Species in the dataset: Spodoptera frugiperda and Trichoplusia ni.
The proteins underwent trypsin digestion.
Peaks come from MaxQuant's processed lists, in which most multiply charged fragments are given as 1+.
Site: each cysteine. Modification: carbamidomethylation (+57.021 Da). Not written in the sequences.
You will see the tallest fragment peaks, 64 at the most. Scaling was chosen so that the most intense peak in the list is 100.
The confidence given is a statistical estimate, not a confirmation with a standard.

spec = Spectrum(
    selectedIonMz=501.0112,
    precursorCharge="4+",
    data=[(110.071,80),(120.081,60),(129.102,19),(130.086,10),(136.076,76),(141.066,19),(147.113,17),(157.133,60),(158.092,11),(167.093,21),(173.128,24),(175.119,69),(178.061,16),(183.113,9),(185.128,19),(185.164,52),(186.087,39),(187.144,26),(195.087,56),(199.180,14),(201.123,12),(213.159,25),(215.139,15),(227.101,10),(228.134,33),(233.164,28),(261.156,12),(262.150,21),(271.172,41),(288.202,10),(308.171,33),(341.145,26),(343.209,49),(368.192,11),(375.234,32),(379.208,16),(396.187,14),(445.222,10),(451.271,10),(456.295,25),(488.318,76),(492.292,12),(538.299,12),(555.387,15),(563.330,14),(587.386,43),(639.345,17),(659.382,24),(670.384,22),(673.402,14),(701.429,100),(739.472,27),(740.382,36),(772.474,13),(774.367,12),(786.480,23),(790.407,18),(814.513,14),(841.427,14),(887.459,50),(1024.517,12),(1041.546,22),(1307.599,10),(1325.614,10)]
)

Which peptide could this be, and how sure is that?
ALGHLAIEDGHFTTSYLR (very high, 99%)

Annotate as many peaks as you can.
175.119 y(1) | 288.202 y(2) | 451.271 y(3) | 538.299 y(4) | 639.345 y(5) | 887.459 y(7) | 1024.517 y(8) | 1325.614 y(11) | 185.128 b(2) | 379.208 b(4) | 492.292 b(5) | 563.330 b(6) | 158.092 y(1)-NH3 | 271.172 y(2)-NH3 | 1307.599 y(11)-H2O | 157.133 a(2) | 308.171 int LGH | 110.071 immonium H | 120.081 immonium F | 136.076 immonium Y

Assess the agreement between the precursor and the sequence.
theoretical_mz=501.0102; error=+2.1 ppm.

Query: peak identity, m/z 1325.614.
m/z 1325.614 is due to y(11), that is, the last 11 residues (EDGHFTTSYLR), charge 1+.